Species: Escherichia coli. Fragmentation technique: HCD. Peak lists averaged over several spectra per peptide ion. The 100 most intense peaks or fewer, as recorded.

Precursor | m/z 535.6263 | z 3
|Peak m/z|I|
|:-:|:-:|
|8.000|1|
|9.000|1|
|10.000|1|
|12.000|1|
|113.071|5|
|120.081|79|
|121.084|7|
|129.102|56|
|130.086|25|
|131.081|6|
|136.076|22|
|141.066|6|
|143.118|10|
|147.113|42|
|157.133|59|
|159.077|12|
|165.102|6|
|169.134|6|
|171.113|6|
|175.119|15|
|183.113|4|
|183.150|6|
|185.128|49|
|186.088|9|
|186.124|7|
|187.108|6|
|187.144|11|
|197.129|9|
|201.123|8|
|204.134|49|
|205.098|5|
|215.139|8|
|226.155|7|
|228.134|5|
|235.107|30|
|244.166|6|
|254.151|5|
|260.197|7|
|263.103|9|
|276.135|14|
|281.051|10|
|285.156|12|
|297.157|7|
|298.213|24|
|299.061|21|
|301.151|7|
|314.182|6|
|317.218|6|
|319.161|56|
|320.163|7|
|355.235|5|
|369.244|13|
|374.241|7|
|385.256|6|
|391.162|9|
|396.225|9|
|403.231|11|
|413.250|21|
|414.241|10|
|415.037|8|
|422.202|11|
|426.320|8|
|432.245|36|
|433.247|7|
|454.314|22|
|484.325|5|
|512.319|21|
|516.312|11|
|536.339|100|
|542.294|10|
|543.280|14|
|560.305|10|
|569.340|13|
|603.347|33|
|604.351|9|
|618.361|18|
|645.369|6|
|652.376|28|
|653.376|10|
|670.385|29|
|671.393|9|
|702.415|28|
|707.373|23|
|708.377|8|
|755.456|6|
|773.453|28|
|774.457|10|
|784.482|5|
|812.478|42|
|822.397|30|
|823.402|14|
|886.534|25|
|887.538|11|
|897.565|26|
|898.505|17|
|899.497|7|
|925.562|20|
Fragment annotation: 120.08 is F immonium | 121.08 is F immonium iso1 | 129.10 is y1-18 | 130.09 is y1-17 | 147.11 is y1 | 186.12 is b2 | 187.11 is y2-17 | 204.13 is y2 | 285.16 is internal-GQV | 297.16 is b3-17 | 301.15 is y3-18 | 314.18 is b3 | 319.16 is y3 | 320.16 is y3 iso1 | 385.26 is a4 | 391.16 is internal-DFQ | 396.23 is b4-17 | 413.25 is b4 | 414.24 is y4-18 | 432.25 is y4 | 433.25 is y4 iso1 | 484.33 is a5 | 512.32 is b5 | 543.28 is y5-17 | 560.31 is y5 | 569.34 is b6 | 652.38 is b7-18 | 653.38 is b7-18 iso1 | 670.39 is b7 | 671.39 is b7 iso1 | 707.37 is y6 | 708.38 is y6 iso1 | 822.40 is y7 | 823.40 is y7 iso1 | 898.51 is b9 | 899.50 is b9 iso1
Best candidate: KGQVVGTIDFQLN[Deamidated]GK, 99%
Modifications: deamidation on N13
Chemical formula: C71H117N19O23
Theoretical neutral mass: 1603.8570 Da
Share of listed intensity explained: 44%
Bond coverage: 13 of 14